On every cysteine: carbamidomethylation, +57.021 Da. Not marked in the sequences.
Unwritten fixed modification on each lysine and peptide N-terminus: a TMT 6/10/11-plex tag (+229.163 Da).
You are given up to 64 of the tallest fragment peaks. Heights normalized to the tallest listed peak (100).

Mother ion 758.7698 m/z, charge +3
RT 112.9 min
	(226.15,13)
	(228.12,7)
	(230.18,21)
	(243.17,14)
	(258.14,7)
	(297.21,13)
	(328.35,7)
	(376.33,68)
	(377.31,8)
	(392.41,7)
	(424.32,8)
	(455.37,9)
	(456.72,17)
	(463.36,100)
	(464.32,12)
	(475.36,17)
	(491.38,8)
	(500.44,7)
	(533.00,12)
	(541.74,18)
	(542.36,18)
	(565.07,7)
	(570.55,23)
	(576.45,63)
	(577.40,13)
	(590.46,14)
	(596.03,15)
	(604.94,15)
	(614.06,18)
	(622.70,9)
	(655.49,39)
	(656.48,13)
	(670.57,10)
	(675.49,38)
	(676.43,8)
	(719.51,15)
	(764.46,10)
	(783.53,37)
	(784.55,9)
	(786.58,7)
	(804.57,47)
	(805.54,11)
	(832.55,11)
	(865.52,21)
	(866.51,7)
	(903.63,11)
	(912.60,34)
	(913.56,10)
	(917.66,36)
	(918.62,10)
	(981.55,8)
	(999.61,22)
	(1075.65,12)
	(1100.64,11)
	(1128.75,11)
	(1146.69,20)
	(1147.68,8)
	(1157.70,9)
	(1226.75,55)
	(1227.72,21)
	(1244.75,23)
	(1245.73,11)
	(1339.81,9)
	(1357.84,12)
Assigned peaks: y2 (463.36), y1 (376.33), y3 (576.45), y5 (804.57), b4 (655.49), y4 (675.49), b5 (783.53), y6 (917.66), b6 (912.60), b9-H2O²⁺ (570.55), b10 (1244.75), b7 (999.61), b10-H2O²⁺ (614.06), b3 (542.36), b4 M+1 (656.48), y3 M+1 (577.40), b11 (1357.84), y2 M+1 (464.32), b10 M+1 (1245.73), b8 (1100.64), y5 M+1 (805.54), b11-H2O²⁺ (670.57), y6 M+1 (918.62), b6 M+1 (913.56), b5 M+1 (784.55), b9 (1157.70), b11-H2O (1339.81), b2 (455.37), y1 M+1 (377.31), b7-H2O (981.55), y4 M+1 (676.43), b7²⁺ (500.44), b5²⁺ (392.41), b2²⁺ (228.12), b4²⁺ (328.35), y5-H2O (786.58)
Suggested sequence: PQSIQESTGSIIEVLSK
Match confidence: secure
Modifications: only the fixed ones
Elemental formula: C94[13C]8H174N22[15N]2O33
Calculated mass: 2273.2884 Da
Backbone bonds with an ion: 15 of 16
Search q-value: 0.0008
Measured neutral mass: 2273.288 Da
Stretches of unproven order: P1-Q2

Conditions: Sample from Homo sapiens. Enzyme used for proteolysis: trypsin. Fragmentation was carried out by HCD, with Orbitrap Fusion as the instrument. Expect fragment mass errors of up to 0.5 m/z.